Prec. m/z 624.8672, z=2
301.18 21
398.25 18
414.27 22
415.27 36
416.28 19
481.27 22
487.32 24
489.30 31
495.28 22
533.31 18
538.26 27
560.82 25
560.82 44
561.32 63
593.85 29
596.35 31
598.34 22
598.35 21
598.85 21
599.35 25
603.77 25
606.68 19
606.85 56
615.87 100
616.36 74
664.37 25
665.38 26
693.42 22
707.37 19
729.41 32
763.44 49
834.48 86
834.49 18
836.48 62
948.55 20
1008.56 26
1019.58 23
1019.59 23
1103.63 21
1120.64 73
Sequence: KTGKAVSYLGPK
Posterior probability: 99%
PTMs: none
Calculated mass: 1247.7238 Da
Bond coverage: 7 of 11
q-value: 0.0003
Organism: Mus musculus
Observed mass: 1247.720 Da
Assignments: 414.27 is y4 | 664.37 is y6 | 763.44 is y7 | 834.48 is y8 | 1019.59 is y10 | 1120.64 is y11 | 560.82 is y11(2+) | 415.27 is b4 | 948.55 is b9 | 615.87 is precursor-18(2+) | 616.36 is precursor-17(2+)

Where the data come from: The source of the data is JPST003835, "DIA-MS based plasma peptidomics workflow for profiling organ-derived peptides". Sample organism: Mus musculus. The study builds a DIA-MS peptidomics workflow for mouse plasma, using organ-derived peptides to make empirical spectral libraries. Peptide extracts from plasma and eleven organs were acquired by DDA and DIA, used to build libraries, and then applied to plasma DIA data. Sample conditions: material: liver; extract: endogenous peptide extract. Prep note: protease digestion skipped. Instrument of acquisition: timsTOF HT.